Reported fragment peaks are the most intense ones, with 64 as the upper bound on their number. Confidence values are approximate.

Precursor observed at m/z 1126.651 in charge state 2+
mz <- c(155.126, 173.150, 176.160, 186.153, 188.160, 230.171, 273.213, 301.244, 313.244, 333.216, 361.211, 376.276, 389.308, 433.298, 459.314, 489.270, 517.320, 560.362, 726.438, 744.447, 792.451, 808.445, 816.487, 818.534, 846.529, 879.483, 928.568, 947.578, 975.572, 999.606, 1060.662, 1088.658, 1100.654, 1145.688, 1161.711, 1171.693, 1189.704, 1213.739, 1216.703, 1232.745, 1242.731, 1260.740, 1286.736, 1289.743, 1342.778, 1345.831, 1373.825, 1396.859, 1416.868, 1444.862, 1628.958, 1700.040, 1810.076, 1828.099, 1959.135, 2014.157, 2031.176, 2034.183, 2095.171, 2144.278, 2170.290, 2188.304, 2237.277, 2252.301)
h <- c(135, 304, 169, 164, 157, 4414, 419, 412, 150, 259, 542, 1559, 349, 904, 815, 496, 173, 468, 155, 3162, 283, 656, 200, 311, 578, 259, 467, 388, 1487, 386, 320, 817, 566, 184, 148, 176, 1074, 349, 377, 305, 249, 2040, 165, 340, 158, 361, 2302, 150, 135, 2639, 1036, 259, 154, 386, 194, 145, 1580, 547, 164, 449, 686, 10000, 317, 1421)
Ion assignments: 376.276 [y1+]; 808.445 [y5+]; 879.483 [y6+]; 361.211 [b1+]; 489.270 [b2+]; 846.529 [b3+]; 975.572 [b4+]; 1088.658 [b5+]; 1189.704 [b6+]; 1260.740 [b7+]; 1373.825 [b8+]; 1444.862 [b9+]; 1628.958 [b11+]; 459.314 [y2-CH4SO+]; 560.362 [y3-CH4SO+]; 744.447 [y5-CH4SO+]; 928.568 [y7-CH4SO+]; 999.606 [y8-CH4SO+]; 1100.654 [y9-CH4SO+]; 1213.739 [y10-CH4SO+]; 1342.778 [y11-CH4SO+]; 1700.040 [y12-CH4SO+]; 1828.099 [y13-CH4SO+]; 1171.693 [b6-H2O+]; 1242.731 [b7-H2O+]; 333.216 [a1+]; 818.534 [a3+]; 947.578 [a4+]; 1060.662 [a5+]; 1161.711 [a6+]; 1232.745 [a7+]; 1345.831 [a8+]; 1416.868 [a9+]; 2252.301 [prec+]; 230.171 [cleaved tag]
Proposed peptides:
1) [TMT6plex]-MQK[TMT6plex]EITALAPSTM[Oxidation]K[TMT6plex] [0.99]
Modifications: a TMT 6/10/11-plex tag on the N-terminus, a TMT 6/10/11-plex tag on K3, oxidation on M13 and a TMT 6/10/11-plex tag on K14 | Chemical formula: C90[13C]12H177N20[15N]3O28S2 | Calculated monoisotopic mass: 2251.2888 Da | Intensity explained: 61% | Cleavages seen: 11 of 13 | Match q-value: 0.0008 | Stretches of unproven order: P10-S11, T12-M13

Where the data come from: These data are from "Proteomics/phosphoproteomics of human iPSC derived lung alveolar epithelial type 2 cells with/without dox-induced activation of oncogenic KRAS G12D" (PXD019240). The biological source of the sample is Homo sapiens. Digest: trypsin. MS/MS acquired on Q Exactive HF-X. The software merged each recognised isotope cluster into one peak at charge 1.